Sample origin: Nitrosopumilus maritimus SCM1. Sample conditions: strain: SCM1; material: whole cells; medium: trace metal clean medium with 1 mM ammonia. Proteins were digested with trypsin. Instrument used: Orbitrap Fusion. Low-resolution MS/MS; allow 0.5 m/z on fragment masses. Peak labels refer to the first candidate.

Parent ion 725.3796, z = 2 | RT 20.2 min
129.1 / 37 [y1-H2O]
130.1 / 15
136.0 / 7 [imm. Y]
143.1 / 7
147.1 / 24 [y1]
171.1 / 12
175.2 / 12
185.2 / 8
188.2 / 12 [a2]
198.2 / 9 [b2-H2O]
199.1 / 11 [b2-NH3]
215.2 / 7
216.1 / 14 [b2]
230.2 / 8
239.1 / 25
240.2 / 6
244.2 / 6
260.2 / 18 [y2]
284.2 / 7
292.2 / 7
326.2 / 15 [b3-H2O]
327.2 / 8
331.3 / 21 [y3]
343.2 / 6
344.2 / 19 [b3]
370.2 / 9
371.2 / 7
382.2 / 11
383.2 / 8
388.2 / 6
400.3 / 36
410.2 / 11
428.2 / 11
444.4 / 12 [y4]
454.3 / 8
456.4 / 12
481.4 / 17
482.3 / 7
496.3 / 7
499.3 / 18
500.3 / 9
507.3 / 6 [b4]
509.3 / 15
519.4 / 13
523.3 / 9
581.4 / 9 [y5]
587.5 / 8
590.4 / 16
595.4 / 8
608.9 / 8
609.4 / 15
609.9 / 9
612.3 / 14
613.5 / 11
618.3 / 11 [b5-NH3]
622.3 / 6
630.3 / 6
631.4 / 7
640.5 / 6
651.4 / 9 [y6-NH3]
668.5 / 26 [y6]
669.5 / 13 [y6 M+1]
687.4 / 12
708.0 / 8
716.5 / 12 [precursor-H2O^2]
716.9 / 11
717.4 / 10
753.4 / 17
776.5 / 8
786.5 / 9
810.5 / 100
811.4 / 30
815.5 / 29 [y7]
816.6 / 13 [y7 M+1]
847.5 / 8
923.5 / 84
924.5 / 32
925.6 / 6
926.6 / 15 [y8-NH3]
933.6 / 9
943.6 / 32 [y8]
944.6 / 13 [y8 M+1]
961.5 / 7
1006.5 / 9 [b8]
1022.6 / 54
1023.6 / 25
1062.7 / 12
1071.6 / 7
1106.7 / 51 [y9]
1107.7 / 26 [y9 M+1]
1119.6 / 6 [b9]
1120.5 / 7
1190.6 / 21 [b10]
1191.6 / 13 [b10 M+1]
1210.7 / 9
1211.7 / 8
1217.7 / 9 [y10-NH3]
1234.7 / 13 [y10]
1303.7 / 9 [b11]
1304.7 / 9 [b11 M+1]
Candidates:
1. NTQYQFSHIAIK [99%]
Monoisotopic mass: 1448.7412 Da
Precursor mass error: +2.4 ppm
Share of listed intensity explained: 37%
Bond coverage: 10 of 11
Source protein: Uncharacterized protein (Nmar_1059, A9A4H7)
Protein's organism: Nitrosopumilus maritimus
Measured neutral mass: 1448.745 Da
Order taken from the database: N1-T2